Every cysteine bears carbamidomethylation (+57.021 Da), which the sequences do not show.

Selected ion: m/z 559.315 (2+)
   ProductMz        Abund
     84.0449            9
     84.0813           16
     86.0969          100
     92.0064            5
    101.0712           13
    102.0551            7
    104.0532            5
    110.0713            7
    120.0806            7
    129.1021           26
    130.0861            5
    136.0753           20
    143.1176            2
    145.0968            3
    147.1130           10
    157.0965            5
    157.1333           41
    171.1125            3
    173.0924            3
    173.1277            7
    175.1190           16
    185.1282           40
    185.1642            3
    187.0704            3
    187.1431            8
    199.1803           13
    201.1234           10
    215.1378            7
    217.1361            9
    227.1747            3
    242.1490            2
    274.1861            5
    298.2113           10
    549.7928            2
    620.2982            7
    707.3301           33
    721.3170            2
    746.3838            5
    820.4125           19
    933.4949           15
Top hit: AILLSSQTER
Certainty: confident
Modified residues: none
Elemental formula: C47H84N14O17
Calculated monoisotopic mass: 1116.6139 Da
Bond coverage: 5 of 9
Protein: Uncharacterized protein (PANT1444_LOCUS16418, A0A7S0F565)
Position in protein: 81-90
Peaks accounted for:
86.0969 → L/I immonium
157.1333 → a2
185.1282 → b2
707.3301 → y6
820.4125 → y7
175.1190 → y1
933.4949 → y8
101.0712 → Q immonium
199.1803 → internal IL-CO
298.2113 → b3
201.1234 → internal LS
84.0449 → E-H2O immonium
102.0551 → E immonium
173.1277 → internal LS-CO
620.2982 → y5
227.1747 → internal IL

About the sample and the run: The sample under study is from Phaeocystis antarctica. The proteins were cleaved with trypsin. Mass spectrometer used: Q Exactive.